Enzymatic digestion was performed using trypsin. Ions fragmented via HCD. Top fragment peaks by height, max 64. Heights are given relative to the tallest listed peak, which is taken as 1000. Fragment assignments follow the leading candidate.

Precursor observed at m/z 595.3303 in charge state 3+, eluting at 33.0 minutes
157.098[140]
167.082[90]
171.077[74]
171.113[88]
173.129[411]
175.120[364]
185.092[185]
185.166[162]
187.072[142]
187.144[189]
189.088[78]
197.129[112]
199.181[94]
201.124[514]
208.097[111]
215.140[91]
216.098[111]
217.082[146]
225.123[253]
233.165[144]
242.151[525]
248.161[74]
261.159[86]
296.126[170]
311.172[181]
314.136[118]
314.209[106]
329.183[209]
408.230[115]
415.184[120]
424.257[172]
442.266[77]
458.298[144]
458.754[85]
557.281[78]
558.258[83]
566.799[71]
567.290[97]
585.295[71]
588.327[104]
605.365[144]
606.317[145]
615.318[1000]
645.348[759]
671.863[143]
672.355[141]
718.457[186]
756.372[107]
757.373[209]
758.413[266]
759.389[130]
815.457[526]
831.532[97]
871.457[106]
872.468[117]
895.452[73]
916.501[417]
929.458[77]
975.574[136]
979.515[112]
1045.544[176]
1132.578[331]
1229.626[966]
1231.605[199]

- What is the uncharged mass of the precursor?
  (m/z − 1.00728) × 3 = 1782.969 Da.

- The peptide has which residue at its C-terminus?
  R (arginine).

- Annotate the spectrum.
  615.318 (y11 2+) | 1229.626 (y11) | 645.348 (y5) | 815.457 (y7) | 242.151 (b2) | 201.124 (SL internal) | 916.501 (y8) | 173.129 (SL-CO internal) | 175.120 (y1) | 1132.578 (y10) | 225.123 (b2-NH3) | 329.183 (b3) | 185.092 (PS internal) | 311.172 (b3-H2O) | 1045.544 (y9) | 424.257 (b4-H2O) | 296.126 (PSE-H2O internal) | 217.082 (SE internal) | 606.317 (y11-H2O 2+) | 671.863 (y12 2+) | 157.098 (PS-CO internal) | 415.184 (PSET internal) | 314.136 (PSE internal) | 408.230 (y7 2+) | 216.098 (QS internal) | 314.209 (SLL internal) | 588.327 (y4) | 167.082 (PS-H2O internal) | 171.113 (GL internal) | 458.754 (y8 2+) | 189.088 (SE-CO internal) | 442.266 (b4) | 566.799 (y10 2+)

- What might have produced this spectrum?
  LQSLLPSETGLGYLHR
ID confidence: very strong
Other possibilities: none close

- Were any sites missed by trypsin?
  Missed sites: 0.

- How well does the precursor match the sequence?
  Using the theoretical m/z of 595.3282, one obtains an error of +3.5 ppm.

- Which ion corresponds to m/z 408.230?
  Ion y7 2+ is the peak at m/z 408.230: the last 7 residues (GLGYLHR), charge 2+.

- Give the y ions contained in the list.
  y1, y4, y5, y7, y8, y9, y10, y11 and y12.